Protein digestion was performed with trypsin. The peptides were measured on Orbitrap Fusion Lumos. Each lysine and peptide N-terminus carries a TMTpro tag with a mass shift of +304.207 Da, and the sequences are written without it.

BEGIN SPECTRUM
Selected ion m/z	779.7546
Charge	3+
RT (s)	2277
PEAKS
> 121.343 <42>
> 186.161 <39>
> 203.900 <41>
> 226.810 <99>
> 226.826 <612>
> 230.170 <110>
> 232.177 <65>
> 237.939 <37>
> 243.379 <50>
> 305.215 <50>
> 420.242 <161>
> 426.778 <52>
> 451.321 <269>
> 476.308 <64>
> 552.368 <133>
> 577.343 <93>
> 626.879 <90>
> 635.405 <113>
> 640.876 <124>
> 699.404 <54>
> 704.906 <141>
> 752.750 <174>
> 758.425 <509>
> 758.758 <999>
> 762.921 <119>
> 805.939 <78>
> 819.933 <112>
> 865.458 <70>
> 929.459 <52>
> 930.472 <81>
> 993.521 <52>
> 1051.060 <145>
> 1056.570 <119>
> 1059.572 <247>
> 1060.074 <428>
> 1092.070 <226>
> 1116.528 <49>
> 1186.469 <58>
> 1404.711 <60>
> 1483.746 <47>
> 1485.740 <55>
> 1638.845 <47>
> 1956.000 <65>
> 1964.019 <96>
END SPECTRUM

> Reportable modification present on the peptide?
Yes. The peptide carries the following: oxidation on M10.

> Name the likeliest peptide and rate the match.
DKVSNQQDDM[+15.9949]TK - 99%

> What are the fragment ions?
305.215 (cleaved tag) | 420.242 (b1) | 426.778 (b2 2+) | 451.321 (y1) | 476.308 (b3 2+) | 552.368 (y2) | 635.405 (y3-CH4SO) | 640.876 (b6 2+) | 699.404 (y3) | 704.906 (b7 2+) | 758.425 (precursor-CH4SO 3+) | 758.758 (precursor-CH4SO 3+ iso1) | 819.933 (b9 2+) | 865.458 (y5-CH4SO) | 929.459 (y5) | 993.521 (y6-CH4SO)

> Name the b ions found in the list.
b1, b2, b3, b6, b7 and b9.